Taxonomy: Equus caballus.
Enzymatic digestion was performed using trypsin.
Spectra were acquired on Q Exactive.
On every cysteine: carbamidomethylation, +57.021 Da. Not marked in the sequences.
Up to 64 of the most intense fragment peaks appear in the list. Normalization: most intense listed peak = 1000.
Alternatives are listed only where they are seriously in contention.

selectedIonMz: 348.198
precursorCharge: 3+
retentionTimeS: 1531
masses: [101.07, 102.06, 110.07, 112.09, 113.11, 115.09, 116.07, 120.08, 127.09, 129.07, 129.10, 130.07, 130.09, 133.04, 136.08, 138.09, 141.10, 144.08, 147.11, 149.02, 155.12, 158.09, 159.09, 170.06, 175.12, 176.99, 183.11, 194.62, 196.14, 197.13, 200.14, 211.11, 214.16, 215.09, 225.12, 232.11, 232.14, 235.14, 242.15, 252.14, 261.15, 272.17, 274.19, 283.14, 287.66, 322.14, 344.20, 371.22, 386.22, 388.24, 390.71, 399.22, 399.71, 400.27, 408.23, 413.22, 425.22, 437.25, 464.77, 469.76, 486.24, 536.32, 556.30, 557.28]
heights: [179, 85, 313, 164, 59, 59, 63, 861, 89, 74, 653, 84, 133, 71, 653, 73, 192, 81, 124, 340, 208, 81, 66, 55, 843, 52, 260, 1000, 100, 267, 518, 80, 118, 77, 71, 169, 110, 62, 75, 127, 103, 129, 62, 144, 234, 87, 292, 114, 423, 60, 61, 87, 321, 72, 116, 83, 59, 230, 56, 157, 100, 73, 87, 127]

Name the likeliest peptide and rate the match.
NLQLADGRR
ID confidence: high
Also possible: none

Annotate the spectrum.
| m/z | ion |
|---|---|
| 101.07 | immonium Q |
| 112.09 | immonium R-NH3 |
| 158.09 | y1-NH3 |
| 175.12 | y1 |
| 194.62 | y3++ |
| 200.14 | a2 |
| 211.11 | b2-NH3 |
| 252.14 | y4++ |
| 287.66 | y5++ |
| 344.20 | y6++ |
| 371.22 | y3-NH3 |
| 388.24 | y3 |
| 399.22 | y7-H2O++ |
| 399.71 | y7-NH3++ |
| 408.23 | y7++ |
| 464.77 | y8++ |
| 486.24 | y4-NH3 |
| 556.30 | y5-H2O |
| 557.28 | y5-NH3 |